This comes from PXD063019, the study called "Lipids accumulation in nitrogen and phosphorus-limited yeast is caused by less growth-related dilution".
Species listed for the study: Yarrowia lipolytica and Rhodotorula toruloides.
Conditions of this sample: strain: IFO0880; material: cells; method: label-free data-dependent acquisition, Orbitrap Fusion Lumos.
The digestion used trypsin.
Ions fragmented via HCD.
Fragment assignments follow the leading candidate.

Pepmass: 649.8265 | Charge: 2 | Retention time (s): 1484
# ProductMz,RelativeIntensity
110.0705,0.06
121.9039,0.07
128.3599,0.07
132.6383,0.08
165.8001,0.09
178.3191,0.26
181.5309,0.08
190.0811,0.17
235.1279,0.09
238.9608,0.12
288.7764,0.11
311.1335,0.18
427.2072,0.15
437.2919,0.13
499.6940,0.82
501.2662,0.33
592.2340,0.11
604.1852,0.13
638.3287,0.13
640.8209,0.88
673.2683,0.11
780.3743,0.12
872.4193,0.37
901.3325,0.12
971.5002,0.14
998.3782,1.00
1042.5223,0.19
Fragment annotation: y5 at 501.27; y6 at 638.33; y8 at 872.42; y9 at 971.50; y10 at 1042.52; b3-NH3 at 311.13; b7-H2O at 780.37; prec-H2O^2+ at 640.82; imm. H at 110.07
Possible sequences:
1. QQAVYAHPGAEK (0.90)
Formula: C57H87N17O18
Monoisotopic mass: 1297.6415 Da
Matched intensity: 39%
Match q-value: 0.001
Organism: Rhodotorula toruloides
Precursor neutral mass: 1297.638 Da
Peptide ends: one end was not made by the enzyme
Residues the ladder does not order: Y5-A6, P8-K12